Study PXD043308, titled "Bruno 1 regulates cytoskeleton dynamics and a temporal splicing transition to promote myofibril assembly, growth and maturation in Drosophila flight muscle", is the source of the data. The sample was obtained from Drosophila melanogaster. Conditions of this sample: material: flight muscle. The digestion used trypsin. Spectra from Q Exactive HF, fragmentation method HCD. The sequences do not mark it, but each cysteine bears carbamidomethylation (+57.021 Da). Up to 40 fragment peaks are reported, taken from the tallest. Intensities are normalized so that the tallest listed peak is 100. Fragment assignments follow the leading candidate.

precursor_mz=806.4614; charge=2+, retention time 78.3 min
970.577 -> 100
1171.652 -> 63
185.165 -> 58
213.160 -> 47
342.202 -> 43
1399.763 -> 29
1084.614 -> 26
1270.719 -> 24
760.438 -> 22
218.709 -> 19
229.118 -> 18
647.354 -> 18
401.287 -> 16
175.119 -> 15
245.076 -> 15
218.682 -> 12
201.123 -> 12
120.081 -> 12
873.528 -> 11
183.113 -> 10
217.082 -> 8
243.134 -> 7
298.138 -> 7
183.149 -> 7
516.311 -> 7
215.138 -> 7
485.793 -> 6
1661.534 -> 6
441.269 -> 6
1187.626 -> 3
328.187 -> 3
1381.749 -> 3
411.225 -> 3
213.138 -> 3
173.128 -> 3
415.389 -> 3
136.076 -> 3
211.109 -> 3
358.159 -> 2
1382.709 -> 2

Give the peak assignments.
y1 = 175.119, y3 = 401.287, y4 = 516.311, y5 = 647.354, y6 = 760.438, y7 = 873.528, y8 = 970.577, y8^2+ = 485.793, y9 = 1084.614, y10 = 1171.652, y11 = 1270.719, y12 = 1399.763, b2 = 213.160, b3 = 342.202, b4 = 441.269, y12-18 = 1381.749, a2 = 185.165, int(VE-28) = 201.123, int(VE-18) = 211.109, int(VE) = 229.118, int(VEV) = 328.187

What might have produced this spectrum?
IVEVSNPIIMDLLR - 0.99

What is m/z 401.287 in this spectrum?
m/z 401.287 is labelled y3, which refers to the last 3 residues (LLR), charge 1+.